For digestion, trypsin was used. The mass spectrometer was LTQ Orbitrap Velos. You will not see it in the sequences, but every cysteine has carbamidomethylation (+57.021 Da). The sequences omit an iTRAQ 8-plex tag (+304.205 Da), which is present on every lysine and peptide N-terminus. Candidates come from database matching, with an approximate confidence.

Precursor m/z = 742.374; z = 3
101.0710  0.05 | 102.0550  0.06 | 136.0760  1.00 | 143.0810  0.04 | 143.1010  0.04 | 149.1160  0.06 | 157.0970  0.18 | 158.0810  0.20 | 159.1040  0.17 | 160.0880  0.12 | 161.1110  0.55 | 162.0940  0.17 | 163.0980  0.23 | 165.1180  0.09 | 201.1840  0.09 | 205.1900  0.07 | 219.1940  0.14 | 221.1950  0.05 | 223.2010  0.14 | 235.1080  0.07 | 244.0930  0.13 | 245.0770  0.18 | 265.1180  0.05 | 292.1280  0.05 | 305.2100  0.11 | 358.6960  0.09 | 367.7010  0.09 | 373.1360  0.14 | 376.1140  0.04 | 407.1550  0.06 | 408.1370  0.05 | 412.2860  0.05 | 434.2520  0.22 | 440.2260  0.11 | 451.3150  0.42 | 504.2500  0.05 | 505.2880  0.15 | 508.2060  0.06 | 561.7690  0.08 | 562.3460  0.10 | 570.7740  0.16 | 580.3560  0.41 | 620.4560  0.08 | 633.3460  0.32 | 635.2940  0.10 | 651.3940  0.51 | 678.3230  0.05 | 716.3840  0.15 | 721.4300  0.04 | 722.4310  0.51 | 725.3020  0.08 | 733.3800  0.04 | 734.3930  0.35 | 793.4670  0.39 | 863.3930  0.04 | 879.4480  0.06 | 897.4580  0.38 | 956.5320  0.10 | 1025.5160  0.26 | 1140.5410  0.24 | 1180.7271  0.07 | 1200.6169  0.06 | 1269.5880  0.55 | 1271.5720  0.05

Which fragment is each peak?
y1	451.3150
y2	580.3560
y3	651.3940
y4	722.4310
y5	793.4670
y6	956.5320
b1	434.2520
b2	505.2880
b3	633.3460
b4	734.3930
b5	897.4580
b6	1025.5160
b7	1140.5410
b8	1269.5880
y2-18	562.3460
b4-18	716.3840
b5-18	879.4480
internal AA	143.0810
internal YA	235.1080
internal QD	244.0930
internal DE	245.0770
internal TY	265.1180
internal YQ	292.1280
internal QDE	373.1360
internal YQD	407.1550
internal DEY	408.1370
immonium Q	101.0710
immonium E	102.0550
immonium Y	136.0760
tag ion	305.2100

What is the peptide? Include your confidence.
Q[Deamidated]AQTYQDEYAAAEK 99%